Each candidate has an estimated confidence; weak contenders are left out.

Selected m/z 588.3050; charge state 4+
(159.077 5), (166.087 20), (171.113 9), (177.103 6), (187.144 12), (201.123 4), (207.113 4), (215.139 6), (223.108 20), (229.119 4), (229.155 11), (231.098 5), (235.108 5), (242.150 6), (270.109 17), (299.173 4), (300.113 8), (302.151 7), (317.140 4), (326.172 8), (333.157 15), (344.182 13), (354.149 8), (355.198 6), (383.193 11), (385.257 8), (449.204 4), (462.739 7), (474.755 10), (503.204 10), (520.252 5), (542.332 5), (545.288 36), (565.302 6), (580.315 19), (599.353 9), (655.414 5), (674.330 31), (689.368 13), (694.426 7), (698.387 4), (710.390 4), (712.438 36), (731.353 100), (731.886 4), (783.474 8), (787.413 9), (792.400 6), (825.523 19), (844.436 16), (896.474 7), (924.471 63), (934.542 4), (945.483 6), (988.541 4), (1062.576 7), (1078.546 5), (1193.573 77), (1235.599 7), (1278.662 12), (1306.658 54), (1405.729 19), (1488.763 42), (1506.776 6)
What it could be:
1. SPAFRDIHPGDLVTIGEC(cam)RPL, 0.98
Molecular formula: C103H164N30O31S
Error: +0.4 ppm
Explained intensity: 64%
From protein: Small ribosomal subunit protein uS17 (rps-11, Q20206)
Location: 111-131
Protein's organism: Caenorhabditis elegans
Specificity: one end was not made by the enzyme
Ion assignments: 229.155 = y2 +PL | 385.257 = y3 +R | 545.288 = y4 +C(cam) | 731.353 = y6 +GE | 844.436 = y7 +I | 945.483 = y8 +T | 674.330 = b6 | 787.413 = b7 +I | 924.471 = b8 +H | 462.739 = b8++ | 1078.546 = b10 +PG | 1193.573 = b11 +D | 1306.658 = b12 +L | 1405.729 = b13 +V | 1506.776 = b14 +T | 1488.763 = b14-H2O | 896.474 = a8 | 1278.662 = a12 | 171.113 = IG internal | 187.144 = TI-CO internal | 201.123 = VT internal | 215.139 = TI internal | 229.119 = DI internal | 270.109 = PGD internal | 317.140 = C(cam)R internal | 383.193 = PGDL internal | 503.204 = GEC(cam)R internal

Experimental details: The sample under study is from Caenorhabditis elegans. Experimental condition: strain: syp-4::ha(ie29); gfp::cosa-1(meIs8); genotype: HA-tagged SYP-4, GFP-tagged COSA-1; material: meiotic nuclei from germline; time: young adult (48 hours after L1); medium: peptone-enriched nematode growth medium with E. coli OP50; treatment: bait: anti-HA antibody (SYP-4::HA); extract: anti-HA immunoprecipitation, in-gel digestion. Protease for the digest: chymotrypsin.